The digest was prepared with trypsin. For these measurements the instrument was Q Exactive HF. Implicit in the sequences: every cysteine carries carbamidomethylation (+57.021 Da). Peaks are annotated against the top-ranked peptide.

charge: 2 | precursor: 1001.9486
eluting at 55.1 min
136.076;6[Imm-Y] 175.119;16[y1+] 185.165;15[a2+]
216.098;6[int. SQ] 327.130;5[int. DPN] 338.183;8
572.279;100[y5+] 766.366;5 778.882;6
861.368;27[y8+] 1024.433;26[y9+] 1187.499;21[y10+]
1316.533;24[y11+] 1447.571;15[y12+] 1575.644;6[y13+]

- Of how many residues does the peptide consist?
  17 amino acid residues.

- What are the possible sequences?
  VLSQQMEYYSSDPNADR, probability 99%